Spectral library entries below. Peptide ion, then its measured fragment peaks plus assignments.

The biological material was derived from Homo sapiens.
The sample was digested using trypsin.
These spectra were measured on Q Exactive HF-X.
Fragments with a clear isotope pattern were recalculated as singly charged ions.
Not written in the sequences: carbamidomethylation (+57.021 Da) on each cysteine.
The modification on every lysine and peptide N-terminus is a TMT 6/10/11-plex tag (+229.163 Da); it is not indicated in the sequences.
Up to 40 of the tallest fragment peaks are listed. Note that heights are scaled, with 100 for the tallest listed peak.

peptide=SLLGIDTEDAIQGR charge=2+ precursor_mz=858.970
mz=101.071 int=8 imm. Q
mz=110.072 int=31
mz=120.081 int=19
mz=136.076 int=21
mz=158.093 int=11 y_1-NH3
mz=159.092 int=9
mz=173.150 int=9
mz=175.119 int=35 y_1
mz=186.153 int=8
mz=213.088 int=8
mz=230.171 int=100 intact tag
mz=248.181 int=8
mz=289.208 int=11 a_1
mz=317.203 int=41 b_1
mz=329.240 int=9
mz=376.277 int=14
mz=402.292 int=14 a_2
mz=430.287 int=36 b_2
mz=443.283 int=13
mz=528.372 int=8
mz=543.371 int=19 b_3
mz=544.321 int=54 y_5
mz=556.367 int=19
mz=600.394 int=21 b_4
mz=655.437 int=16
mz=659.349 int=8 y_6
mz=713.478 int=10 b_5
mz=828.506 int=8 b_6
mz=829.509 int=10
mz=845.444 int=8
mz=889.440 int=11 y_8
mz=890.441 int=19
mz=1005.465 int=10
mz=1173.622 int=10 b_9
mz=1175.570 int=13
mz=1244.660 int=8 b_10
mz=1288.660 int=10
mz=1559.811 int=10
mz=1562.820 int=21
mz=1717.940 int=59
Confidence: 99%

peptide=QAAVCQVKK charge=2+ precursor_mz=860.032
mz=155.126 int=4
mz=156.123 int=5
mz=158.130 int=4
mz=158.136 int=4
mz=173.150 int=6
mz=176.160 int=6
mz=188.160 int=5
mz=230.171 int=61 intact tag
mz=330.235 int=8 a_1
mz=358.230 int=21 b_1
mz=376.277 int=19 y_1
mz=400.275 int=8
mz=429.267 int=15 b_2
mz=477.325 int=6
mz=500.304 int=19 b_3
mz=599.373 int=10 b_4
mz=647.431 int=4
mz=733.536 int=10 y_2
mz=832.605 int=5 y_3
mz=887.463 int=7 b_6
mz=986.529 int=5 b_7
mz=1071.697 int=6
mz=1120.695 int=14 y_5
mz=1142.735 int=7
mz=1219.761 int=7 y_6
mz=1290.800 int=8 y_7
mz=1318.849 int=3
mz=1319.852 int=5
mz=1343.786 int=6 b_8
mz=1361.839 int=18 y_8
mz=1489.912 int=5
mz=1560.927 int=7
mz=1561.957 int=24
mz=1562.928 int=13
mz=1563.962 int=33
mz=1565.938 int=5
mz=1702.035 int=8
mz=1718.805 int=10
mz=1719.065 int=100 parent
mz=2420.570 int=23
Confidence: 99%